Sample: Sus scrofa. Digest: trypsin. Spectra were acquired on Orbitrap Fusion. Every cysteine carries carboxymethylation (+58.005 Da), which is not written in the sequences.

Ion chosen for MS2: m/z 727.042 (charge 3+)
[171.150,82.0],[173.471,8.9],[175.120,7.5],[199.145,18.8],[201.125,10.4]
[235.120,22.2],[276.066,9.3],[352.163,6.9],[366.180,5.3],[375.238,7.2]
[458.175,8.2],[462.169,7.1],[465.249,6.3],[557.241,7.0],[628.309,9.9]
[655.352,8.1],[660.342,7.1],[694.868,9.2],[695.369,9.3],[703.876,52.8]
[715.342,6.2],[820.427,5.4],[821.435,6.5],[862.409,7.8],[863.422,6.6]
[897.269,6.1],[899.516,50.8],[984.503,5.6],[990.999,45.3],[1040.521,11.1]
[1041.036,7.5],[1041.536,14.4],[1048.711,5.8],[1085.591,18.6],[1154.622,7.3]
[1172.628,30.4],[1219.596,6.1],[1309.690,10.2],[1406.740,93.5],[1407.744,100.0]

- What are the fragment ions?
  175.120 y1, 375.238 y3, 899.516 y7, 1085.591 y8, 1172.628 y9, 1309.690 y10, 655.352 y10^2, 1406.740 y11, 703.876 y11^2, 990.999 y17^2, 1040.521 y18^2, 199.145 b2, 1154.622 y9-H2O, 694.868 y11-H2O^2, 695.369 y11-NH3^2, 171.150 a2, 201.125 internal SI, 235.120 internal PH, 276.066 internal GGC, 1407.744 y11 M+1

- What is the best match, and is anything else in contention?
    VVGGCVSIPHSWPWQISLR | 0.99